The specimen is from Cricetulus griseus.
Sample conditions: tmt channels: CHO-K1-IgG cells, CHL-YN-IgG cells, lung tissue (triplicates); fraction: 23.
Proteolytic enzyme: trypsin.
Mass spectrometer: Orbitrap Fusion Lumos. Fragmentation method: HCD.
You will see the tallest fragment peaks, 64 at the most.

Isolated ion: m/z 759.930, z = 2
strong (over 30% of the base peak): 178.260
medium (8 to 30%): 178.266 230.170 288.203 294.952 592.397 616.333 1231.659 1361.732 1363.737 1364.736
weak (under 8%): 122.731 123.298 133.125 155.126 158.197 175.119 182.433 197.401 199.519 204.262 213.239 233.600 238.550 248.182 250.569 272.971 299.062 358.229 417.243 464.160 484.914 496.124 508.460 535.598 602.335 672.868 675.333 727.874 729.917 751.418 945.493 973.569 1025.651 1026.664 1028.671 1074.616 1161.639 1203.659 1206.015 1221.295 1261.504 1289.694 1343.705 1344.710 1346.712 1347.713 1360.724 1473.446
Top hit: (tmt)-QK(tmt)EEEELR, 98%
Chemical formula: C59[13C]8H113N15[15N]2O22; Theoretical neutral mass: 1517.8455 Da; Protein: IQ calmodulin-binding motif-containing protein 1 (Iqcb1, G3HAJ2); Protein positions: 342-349; Protein's organism: Cricetulus griseus; Neutral mass: 1517.845 Da
Fragment annotation:
288.20,y2
230.17,intact tag
1231.66,b6
616.33,b6++
175.12,y1
1203.66,a6
751.42,p-NH3++
973.57,b4
417.24,y3
358.23,b1
1161.64,y7
675.33,y5
672.87,b7++